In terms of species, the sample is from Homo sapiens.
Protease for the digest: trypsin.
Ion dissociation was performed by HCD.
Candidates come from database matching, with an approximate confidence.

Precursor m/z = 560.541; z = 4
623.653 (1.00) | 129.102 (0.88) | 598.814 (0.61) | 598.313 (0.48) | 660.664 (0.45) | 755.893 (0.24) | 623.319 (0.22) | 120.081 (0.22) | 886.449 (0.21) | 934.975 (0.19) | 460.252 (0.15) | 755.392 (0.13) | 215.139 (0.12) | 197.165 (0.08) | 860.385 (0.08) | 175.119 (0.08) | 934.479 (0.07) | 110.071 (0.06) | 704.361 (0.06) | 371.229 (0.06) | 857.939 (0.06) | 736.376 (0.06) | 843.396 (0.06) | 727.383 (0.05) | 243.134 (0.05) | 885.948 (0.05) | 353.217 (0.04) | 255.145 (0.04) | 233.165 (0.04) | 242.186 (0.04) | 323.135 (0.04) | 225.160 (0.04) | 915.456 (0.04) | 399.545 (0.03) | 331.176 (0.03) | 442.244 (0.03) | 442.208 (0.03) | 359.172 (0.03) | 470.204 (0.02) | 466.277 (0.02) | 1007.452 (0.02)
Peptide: unassigned
Measured neutral mass: 2238.135 Da